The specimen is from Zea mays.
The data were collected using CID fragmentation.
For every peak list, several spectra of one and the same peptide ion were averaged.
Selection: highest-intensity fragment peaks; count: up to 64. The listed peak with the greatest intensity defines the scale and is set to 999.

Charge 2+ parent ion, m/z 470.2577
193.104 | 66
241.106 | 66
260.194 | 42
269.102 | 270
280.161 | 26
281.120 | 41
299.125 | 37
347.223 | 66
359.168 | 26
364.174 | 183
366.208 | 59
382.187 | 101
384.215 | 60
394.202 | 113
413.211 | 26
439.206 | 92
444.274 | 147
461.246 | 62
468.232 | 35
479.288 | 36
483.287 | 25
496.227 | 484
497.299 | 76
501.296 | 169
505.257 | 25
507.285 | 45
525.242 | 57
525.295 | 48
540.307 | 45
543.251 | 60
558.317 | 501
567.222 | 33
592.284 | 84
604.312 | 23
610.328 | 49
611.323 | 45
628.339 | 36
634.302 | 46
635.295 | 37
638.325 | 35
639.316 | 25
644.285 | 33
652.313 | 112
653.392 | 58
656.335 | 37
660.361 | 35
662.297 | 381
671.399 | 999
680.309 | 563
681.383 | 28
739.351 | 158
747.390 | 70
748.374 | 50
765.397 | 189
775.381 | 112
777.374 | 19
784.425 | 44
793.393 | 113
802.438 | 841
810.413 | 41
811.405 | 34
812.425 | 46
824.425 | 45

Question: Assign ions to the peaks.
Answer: 241.106 = a2; 260.194 = y2; 269.102 = b2; 347.223 = y3; 359.168 = internal MLGG; 364.174 = b3-H2O; 382.187 = b3; 439.206 = b4; 444.274 = y4; 461.246 = prec-H2O^2; 468.232 = a5; 483.287 = y5-H2O; 496.227 = b5; 501.296 = y5; 540.307 = y6-H2O; 558.317 = y6; 652.313 = a7; 653.392 = y7-H2O; 662.297 = b7-H2O; 671.399 = y7; 680.309 = b7; 765.397 = a8; 775.381 = b8-H2O; 784.425 = y8-H2O; 793.393 = b8; 802.438 = y8

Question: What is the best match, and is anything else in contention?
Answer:
  HMLGGPSLK - confident, 99%

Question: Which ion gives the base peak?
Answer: At m/z 671.399 the ion is y7, which denotes the last 7 residues (LGGPSLK), charge 1+.

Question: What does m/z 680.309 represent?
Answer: m/z: 680.309 | Ion: b7 | Description: the first 7 residues (HMLGGPS), charge 1+

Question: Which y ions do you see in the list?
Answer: y2, y3, y4, y5, y6, y7 and y8.

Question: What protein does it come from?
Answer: Aquaporin SIP1-2 (SIP1-2, Q9ATM2), residues 122 to 130.